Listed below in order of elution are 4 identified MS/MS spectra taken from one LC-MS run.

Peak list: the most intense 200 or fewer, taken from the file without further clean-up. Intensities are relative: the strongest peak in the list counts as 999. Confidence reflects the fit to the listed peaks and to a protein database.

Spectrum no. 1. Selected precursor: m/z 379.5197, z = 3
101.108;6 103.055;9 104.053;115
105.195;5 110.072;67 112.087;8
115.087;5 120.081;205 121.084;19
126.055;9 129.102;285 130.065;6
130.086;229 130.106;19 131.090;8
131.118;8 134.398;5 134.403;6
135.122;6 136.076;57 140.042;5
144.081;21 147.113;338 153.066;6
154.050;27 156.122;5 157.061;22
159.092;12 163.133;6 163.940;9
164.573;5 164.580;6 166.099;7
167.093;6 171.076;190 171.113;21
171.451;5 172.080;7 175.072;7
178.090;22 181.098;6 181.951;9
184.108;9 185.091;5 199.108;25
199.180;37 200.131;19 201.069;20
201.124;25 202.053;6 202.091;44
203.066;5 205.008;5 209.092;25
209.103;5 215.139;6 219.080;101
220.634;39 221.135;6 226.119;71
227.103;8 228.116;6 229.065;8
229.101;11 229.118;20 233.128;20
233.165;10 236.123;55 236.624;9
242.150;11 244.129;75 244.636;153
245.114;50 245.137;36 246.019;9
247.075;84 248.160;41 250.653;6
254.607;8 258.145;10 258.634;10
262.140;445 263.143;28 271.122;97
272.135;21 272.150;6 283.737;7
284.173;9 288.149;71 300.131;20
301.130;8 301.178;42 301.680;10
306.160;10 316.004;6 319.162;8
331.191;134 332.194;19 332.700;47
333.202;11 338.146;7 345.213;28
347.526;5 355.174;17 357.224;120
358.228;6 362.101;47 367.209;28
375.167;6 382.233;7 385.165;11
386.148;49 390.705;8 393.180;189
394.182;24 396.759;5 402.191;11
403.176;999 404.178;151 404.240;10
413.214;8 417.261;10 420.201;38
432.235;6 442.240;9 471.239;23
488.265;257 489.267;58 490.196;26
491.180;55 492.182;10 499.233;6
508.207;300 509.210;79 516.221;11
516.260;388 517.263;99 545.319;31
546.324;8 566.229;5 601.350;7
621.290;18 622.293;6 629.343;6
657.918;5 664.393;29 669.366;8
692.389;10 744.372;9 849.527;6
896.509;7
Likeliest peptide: MRDILN[+0.9840]MDK - 99%
Precursor mass error: +0.6 ppm
Intensity explained: 68%
Taxon: Mus musculus
Ions assigned: 101.108 -> imm K; 104.053 -> imm M; 112.087 -> imm R-NH3; 129.102 -> y1-H2O; 130.086 -> y1-NH3; 130.106 -> y1-H2O M+1; 131.090 -> y1-NH3 M+1; 147.113 -> y1; 201.124 -> internal-DI-CO; 202.091 -> b3 2+; 219.080 -> internal-N[+0.9840]M-CO; 229.118 -> internal-DI; 244.129 -> y2-H2O; 245.114 -> y2-NH3; 247.075 -> internal-N[+0.9840]M; 254.607 -> y4 2+; 258.634 -> b4 2+; 262.140 -> y2; 263.143 -> y2 M+1; 271.122 -> b2-NH3; 272.135 -> internal-RD; 288.149 -> b2; 362.101 -> internal-N[+0.9840]MD; 375.167 -> y3-H2O; 385.165 -> b3-H2O; 386.148 -> b3-NH3; 393.180 -> y3; 394.182 -> y3 M+1; 403.176 -> b3; 404.178 -> b3 M+1; 488.265 -> a4; 489.267 -> a4 M+1; 490.196 -> y4-H2O; 491.180 -> y4-NH3; 492.182 -> y4-NH3 M+1; 499.233 -> b4-NH3; 508.207 -> y4; 509.210 -> y4 M+1; 516.260 -> b4; 517.263 -> b4 M+1; 601.350 -> a5; 621.290 -> y5; 622.293 -> y5 M+1; 629.343 -> b5; 744.372 -> b6

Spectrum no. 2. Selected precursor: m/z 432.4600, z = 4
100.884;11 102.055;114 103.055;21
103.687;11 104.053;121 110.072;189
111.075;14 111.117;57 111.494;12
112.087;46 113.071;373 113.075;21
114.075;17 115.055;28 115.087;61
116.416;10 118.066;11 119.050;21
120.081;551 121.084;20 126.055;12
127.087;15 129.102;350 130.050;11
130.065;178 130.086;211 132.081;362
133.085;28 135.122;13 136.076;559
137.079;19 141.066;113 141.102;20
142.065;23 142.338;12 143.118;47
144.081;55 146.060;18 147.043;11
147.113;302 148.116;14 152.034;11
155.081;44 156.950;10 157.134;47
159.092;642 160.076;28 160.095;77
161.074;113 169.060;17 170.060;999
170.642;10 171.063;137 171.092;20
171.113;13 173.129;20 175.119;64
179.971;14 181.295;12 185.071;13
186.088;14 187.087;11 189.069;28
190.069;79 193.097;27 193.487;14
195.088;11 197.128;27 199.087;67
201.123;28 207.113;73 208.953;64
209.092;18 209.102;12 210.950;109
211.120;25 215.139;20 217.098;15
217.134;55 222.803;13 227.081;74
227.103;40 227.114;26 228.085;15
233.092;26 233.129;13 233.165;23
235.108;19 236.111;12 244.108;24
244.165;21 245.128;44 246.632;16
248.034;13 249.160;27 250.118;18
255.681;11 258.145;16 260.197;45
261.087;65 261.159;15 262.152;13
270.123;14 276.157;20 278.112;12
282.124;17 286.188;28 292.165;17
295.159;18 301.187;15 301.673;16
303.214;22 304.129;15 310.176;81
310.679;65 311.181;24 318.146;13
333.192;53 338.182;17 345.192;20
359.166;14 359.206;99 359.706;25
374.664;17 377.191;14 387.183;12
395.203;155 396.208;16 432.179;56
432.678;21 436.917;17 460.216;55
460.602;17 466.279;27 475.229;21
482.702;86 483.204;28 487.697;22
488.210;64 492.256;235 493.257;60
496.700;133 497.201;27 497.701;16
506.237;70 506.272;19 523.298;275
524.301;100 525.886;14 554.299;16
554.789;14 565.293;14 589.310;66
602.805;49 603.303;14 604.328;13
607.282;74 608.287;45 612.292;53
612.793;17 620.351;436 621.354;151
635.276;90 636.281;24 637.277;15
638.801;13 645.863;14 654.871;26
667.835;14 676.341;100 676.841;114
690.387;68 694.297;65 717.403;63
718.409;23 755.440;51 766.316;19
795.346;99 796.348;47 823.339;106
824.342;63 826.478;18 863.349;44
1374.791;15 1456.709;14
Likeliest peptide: WGMFSRDEPPGYRK with an M+1 precursor - 99%
Intensity explained: 42%
Taxon: Mus musculus
Ions assigned: 102.055 -> imm E; 104.053 -> imm M; 112.087 -> imm R-NH3; 120.081 -> imm F; 121.084 -> imm F M+1; 129.102 -> y1-H2O; 130.086 -> y1-NH3; 136.076 -> imm Y; 137.079 -> imm Y M+1; 147.113 -> y1; 148.116 -> y1 M+1; 159.092 -> imm W; 160.095 -> imm W M+1; 244.108 -> b2; 262.152 -> y4 2+; 286.188 -> y2-NH3; 303.214 -> y2; 318.146 -> internal-PGY; 359.166 -> internal-SRD; 359.206 -> y6 2+; 359.706 -> y6 2+ M+1; 374.664 -> b6-NH3 2+; 377.191 -> internal-GYR; 466.279 -> y3; 488.210 -> internal-SRDE; 496.700 -> b8-NH3 2+; 497.201 -> b8-NH3 2+ M+1; 497.701 -> b8-NH3 2+ M+2; 506.237 -> internal-FSRD; 506.272 -> y4-NH3; 523.298 -> y4; 524.301 -> y4 M+1; 602.805 -> y10 2+; 603.303 -> y10 2+ M+1; 620.351 -> y5; 621.354 -> y5 M+1; 676.341 -> y11 2+; 676.841 -> y11 2+ M+1; 717.403 -> y6; 718.409 -> y6 M+1; 863.349 -> b7-NH3

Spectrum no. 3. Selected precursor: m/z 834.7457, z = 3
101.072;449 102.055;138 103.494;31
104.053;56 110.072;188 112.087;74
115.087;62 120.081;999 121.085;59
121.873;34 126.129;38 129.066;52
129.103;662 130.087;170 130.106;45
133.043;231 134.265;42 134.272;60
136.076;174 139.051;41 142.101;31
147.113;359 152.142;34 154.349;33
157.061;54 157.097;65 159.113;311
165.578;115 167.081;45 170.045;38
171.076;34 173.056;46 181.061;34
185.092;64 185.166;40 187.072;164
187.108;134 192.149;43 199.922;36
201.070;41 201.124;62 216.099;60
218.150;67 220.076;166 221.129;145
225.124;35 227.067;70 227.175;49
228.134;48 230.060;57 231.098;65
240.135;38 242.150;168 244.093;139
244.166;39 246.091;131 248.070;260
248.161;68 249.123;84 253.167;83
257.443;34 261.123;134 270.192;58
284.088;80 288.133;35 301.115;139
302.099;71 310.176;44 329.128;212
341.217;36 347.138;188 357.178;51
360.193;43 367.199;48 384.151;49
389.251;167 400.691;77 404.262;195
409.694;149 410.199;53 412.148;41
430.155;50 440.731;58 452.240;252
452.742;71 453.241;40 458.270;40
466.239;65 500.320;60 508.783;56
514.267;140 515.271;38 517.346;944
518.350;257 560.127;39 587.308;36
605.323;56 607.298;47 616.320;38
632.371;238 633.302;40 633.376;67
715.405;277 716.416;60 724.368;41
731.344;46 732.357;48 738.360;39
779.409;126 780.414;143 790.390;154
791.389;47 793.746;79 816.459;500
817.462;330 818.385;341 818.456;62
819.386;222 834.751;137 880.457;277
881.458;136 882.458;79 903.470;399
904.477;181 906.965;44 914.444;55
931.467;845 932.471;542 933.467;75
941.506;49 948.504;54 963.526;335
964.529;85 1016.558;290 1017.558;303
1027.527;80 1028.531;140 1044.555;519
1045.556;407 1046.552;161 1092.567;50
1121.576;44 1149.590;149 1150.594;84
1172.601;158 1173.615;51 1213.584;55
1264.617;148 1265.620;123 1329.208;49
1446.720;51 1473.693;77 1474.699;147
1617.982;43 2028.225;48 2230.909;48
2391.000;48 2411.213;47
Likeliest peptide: C[+57.0215]SVIRDSLLQDGEFTM[+15.9949]DLRTK with an M+2 precursor - 99%
Intensity explained: 78%
Taxon: Mus musculus
Ions assigned: 101.072 -> imm Q; 102.055 -> imm E; 104.053 -> imm M; 112.087 -> imm R-NH3; 120.081 -> imm F; 121.085 -> imm F M+1; 129.103 -> y1-H2O; 130.087 -> y1-NH3; 130.106 -> y1-H2O M+1; 133.043 -> a1; 147.113 -> y1; 159.113 -> internal-SV-CO; 173.056 -> internal-DG; 187.072 -> internal-GE; 187.108 -> internal-SV; 201.124 -> internal-SL; 216.099 -> internal-QD-CO; 220.076 -> a2; 221.129 -> internal-FT-CO; 227.175 -> internal-LL; 230.060 -> b2-H2O; 242.150 -> internal-LQ; 244.093 -> internal-QD; 248.070 -> b2; 248.161 -> y2; 249.123 -> internal-FT; 270.192 -> internal-IR; 284.088 -> internal-DGE-H2O; 301.115 -> internal-QDG; 302.099 -> internal-DGE; 329.128 -> b3-H2O; 347.138 -> b3; 357.178 -> b6-H2O 2+; 400.691 -> b7-H2O 2+; 404.262 -> y3; 409.694 -> b7 2+; 410.199 -> b7 2+ M+1; 430.155 -> internal-QDGE; 440.731 -> y7 2+; 466.239 -> b8 2+; 500.320 -> y4-NH3; 514.267 -> y8 2+; 517.346 -> y4; 518.350 -> y4 M+1; 607.298 -> y10 2+; 616.320 -> b5; 632.371 -> y5; 633.376 -> y5 M+1; 731.344 -> b6; 779.409 -> y6; 780.414 -> y6 M+1; 790.390 -> a7; 791.389 -> a7 M+1; 816.459 -> y7-CH4SO; 817.462 -> y7-CH4SO M+1; 818.385 -> b7; 819.386 -> b7 M+1; 880.457 -> y7; 881.458 -> y7 M+1; 882.458 -> y7 M+2; 903.470 -> a8; 904.477 -> a8 M+1; 914.444 -> b8-NH3; 931.467 -> b8; 932.471 -> b8 M+1; 933.467 -> b8 M+2; 963.526 -> y8-CH4SO; 964.529 -> y8-CH4SO M+1; 1016.558 -> a9; 1017.558 -> a9 M+1; 1027.527 -> y8; 1028.531 -> y8 M+1; 1044.555 -> b9; 1045.556 -> b9 M+1; 1046.552 -> b9 M+2; 1092.567 -> y9-CH4SO; 1149.590 -> y10-CH4SO; 1150.594 -> y10-CH4SO M+1; 1172.601 -> b10; 1213.584 -> y10; 1264.617 -> y11-CH4SO; 1265.620 -> y11-CH4SO M+1; 1473.693 -> b13; 1474.699 -> b13 M+1

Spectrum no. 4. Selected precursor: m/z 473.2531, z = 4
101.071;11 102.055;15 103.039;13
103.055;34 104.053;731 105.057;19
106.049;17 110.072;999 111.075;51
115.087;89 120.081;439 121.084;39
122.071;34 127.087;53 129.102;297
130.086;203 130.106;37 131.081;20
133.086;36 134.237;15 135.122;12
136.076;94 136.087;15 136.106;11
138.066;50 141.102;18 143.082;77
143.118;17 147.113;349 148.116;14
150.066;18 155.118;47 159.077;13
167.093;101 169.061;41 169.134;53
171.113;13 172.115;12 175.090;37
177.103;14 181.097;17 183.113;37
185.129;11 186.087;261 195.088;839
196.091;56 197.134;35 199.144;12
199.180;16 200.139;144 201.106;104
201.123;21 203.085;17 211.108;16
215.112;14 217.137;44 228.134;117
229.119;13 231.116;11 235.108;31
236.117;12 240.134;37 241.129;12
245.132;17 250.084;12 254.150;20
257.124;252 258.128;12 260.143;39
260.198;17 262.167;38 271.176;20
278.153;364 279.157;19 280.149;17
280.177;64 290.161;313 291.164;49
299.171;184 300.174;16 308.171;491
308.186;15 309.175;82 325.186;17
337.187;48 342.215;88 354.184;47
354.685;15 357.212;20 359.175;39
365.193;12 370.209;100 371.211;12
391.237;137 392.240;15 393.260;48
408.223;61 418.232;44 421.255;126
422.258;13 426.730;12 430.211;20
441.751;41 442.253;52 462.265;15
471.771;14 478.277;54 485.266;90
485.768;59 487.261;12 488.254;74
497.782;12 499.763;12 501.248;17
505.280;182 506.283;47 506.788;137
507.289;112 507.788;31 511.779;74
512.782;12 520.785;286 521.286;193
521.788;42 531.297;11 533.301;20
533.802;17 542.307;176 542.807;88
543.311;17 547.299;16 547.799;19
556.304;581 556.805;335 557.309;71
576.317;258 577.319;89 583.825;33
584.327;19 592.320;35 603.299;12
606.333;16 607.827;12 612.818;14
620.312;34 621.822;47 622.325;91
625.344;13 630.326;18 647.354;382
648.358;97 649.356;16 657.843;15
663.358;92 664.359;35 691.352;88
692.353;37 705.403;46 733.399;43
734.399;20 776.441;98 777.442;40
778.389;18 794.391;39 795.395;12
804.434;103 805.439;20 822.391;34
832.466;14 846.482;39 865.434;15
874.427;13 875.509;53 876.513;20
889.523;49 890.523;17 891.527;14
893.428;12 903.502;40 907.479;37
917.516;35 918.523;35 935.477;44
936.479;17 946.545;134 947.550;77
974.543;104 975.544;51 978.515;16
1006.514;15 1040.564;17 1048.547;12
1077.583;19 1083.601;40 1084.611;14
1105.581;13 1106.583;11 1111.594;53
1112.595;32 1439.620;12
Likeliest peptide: HGIIGFTRSAAMAANLMK with an M+1 precursor - 99%
Intensity explained: 73%
Taxon: Mus musculus
Ions assigned: 104.053 -> imm M; 105.057 -> imm M M+1; 110.072 -> imm H; 111.075 -> imm H M+1; 115.087 -> internal-AA-CO; 120.081 -> imm F; 121.084 -> imm F M+1; 129.102 -> y1-H2O; 130.086 -> y1-NH3; 130.106 -> y1-H2O M+1; 131.081 -> internal-SA-CO; 143.082 -> internal-AA; 143.118 -> internal-GI-CO; 147.113 -> y1; 148.116 -> y1 M+1; 159.077 -> internal-SA; 167.093 -> a2; 171.113 -> internal-GI; 175.090 -> internal-AM-CO; 186.087 -> internal-AN; 195.088 -> b2; 196.091 -> b2 M+1; 200.139 -> internal-NL-CO; 203.085 -> internal-AM; 217.137 -> internal-LM-CO; 228.134 -> internal-NL; 245.132 -> internal-LM; 257.124 -> internal-AAN; 258.128 -> internal-AAN M+1; 260.143 -> y2-H2O; 278.153 -> y2; 279.157 -> y2 M+1; 280.149 -> y5-NH3 2+; 280.177 -> a3; 290.161 -> b3-H2O; 291.164 -> b3-H2O M+1; 299.171 -> internal-ANL; 300.174 -> internal-ANL M+1; 308.171 -> b3; 309.175 -> b3 M+1; 359.175 -> internal-NLM; 370.209 -> internal-AANL; 371.211 -> internal-AANL M+1; 391.237 -> y3; 392.240 -> y3 M+1; 393.260 -> a4; 421.255 -> b4; 422.258 -> b4 M+1; 430.211 -> internal-ANLM; 441.751 -> b8 2+; 442.253 -> b8 2+ M+1; 478.277 -> b5; 485.266 -> b9 2+; 485.768 -> b9 2+ M+1; 488.254 -> y4-NH3; 505.280 -> y4; 506.283 -> y4 M+1; 511.779 -> b10-H2O 2+; 520.785 -> b10 2+; 521.286 -> b10 2+ M+1; 521.788 -> b10 2+ M+2; 547.299 -> b11-H2O 2+; 547.799 -> b11-H2O 2+ M+1; 556.304 -> b11 2+; 556.805 -> b11 2+ M+1; 557.309 -> b11 2+ M+2; 576.317 -> y5; 577.319 -> y5 M+1; 612.818 -> b12-H2O 2+; 621.822 -> b12 2+; 622.325 -> b12 2+ M+1; 625.344 -> b6; 630.326 -> y6-NH3; 647.354 -> y6; 648.358 -> y6 M+1; 649.356 -> y6 M+2; 778.389 -> y7; 1040.564 -> b10; 1083.601 -> a11; 1084.611 -> a11 M+1; 1111.594 -> b11; 1112.595 -> b11 M+1

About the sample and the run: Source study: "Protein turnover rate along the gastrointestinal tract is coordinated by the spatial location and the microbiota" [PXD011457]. The sample originates from Mus musculus. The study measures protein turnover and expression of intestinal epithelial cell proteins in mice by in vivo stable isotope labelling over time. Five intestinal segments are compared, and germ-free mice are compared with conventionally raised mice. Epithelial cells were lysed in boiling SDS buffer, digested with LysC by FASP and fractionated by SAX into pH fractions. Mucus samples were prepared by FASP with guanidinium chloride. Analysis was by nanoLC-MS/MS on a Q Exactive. Sample conditions: fraction: SAX fraction pH 3. Dissociation method: HCD.